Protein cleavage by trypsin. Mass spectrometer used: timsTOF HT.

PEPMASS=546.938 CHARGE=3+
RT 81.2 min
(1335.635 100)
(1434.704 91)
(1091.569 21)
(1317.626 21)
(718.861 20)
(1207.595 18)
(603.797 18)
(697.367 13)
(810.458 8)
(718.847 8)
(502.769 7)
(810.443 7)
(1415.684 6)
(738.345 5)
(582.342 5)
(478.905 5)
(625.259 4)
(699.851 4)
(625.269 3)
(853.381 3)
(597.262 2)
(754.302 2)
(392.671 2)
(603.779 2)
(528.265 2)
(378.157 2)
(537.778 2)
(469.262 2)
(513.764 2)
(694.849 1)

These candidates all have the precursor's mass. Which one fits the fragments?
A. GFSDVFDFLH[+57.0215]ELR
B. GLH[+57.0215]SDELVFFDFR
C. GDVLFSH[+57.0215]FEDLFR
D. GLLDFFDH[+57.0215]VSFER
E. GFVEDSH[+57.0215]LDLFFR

GFVEDSH[+57.0215]LDLFFR, listed as E. Series b and y, matched ions: 1 for A, 2 for B, 1 for C, 1 for D and 10 for E.

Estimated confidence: 0.90
Ions assigned: 1335.64 -> y10; 1434.70 -> y11; 1091.57 -> y8; 1317.63 -> b11; 603.80 -> y9^2+; 697.37 -> y5; 810.46 -> y6; 502.77 -> y7^2+; 582.34 -> y4; 478.91 -> y11^3+; 537.78 -> y8-NH3^2+; 469.26 -> y3